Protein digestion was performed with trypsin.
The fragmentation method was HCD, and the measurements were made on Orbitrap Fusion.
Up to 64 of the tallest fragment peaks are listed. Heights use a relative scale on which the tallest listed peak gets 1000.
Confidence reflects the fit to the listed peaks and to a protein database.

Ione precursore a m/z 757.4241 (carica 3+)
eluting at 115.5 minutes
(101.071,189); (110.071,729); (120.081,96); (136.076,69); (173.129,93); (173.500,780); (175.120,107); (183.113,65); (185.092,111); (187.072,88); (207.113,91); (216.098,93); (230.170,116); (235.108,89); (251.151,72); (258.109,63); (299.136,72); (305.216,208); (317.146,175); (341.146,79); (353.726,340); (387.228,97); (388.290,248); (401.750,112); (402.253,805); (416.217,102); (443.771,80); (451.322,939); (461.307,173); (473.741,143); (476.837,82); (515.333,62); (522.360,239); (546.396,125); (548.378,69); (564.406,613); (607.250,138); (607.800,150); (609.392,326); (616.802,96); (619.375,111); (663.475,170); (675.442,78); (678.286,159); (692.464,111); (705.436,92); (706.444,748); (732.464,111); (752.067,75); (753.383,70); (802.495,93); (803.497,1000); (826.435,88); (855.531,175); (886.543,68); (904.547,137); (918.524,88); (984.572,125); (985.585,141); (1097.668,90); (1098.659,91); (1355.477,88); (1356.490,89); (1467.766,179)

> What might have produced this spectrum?
LK(tmtpro)GEATVSFDDPPSAK(tmtpro)
Probability: 0.99

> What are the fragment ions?
y1 = 451.32; y2 = 522.36; y3 = 609.39; y4 = 706.44; y4²⁺ = 353.73; y6 = 918.52; b2 = 546.40; b4 = 732.46; b5 = 803.50; b5²⁺ = 402.25; b6 = 904.55; b11 = 1467.77; b6-H2O = 886.54; b6-H2O²⁺ = 443.77; int(PS) = 185.09; int(GE) = 187.07; int(SF-CO) = 207.11; int(SF) = 235.11; int(GEA) = 258.11; int(K(tmtpro)GE) = 619.38; imm F = 120.08; cleaved tag = 305.22